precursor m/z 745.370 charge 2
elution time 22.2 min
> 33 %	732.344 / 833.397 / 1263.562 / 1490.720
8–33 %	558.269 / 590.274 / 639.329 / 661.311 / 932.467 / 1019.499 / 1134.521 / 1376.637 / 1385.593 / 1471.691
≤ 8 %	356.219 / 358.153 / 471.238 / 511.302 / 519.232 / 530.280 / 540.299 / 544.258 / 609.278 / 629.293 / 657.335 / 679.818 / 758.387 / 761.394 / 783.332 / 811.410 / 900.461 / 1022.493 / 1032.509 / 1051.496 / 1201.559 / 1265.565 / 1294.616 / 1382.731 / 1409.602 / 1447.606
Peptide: LLEDSVTAAAQDEK
Estimated probability: 99%
Chemical formula: C62H104N16O26
Monoisotopic mass: 1488.7308 Da
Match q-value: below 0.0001
Neutral mass: 1488.725 Da
Fragment annotation:
833.397	y8
1263.562	y12
732.344	y7
661.311	y6
932.467	y9
590.274	y5
1019.499	y10
1134.521	y11
639.329	b6-H2O
1376.637	y13
558.269	b5
900.461	b9
519.232	y4
758.387	b7
811.410	b8-H2O
657.335	b6
471.238	b4
530.280	a5
679.818	y13-H2O++
356.219	b3

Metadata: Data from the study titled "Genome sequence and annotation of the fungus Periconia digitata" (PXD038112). Sample species: Periconia digitata. Digestion: trypsin. The instrument used was timsTOF Pro.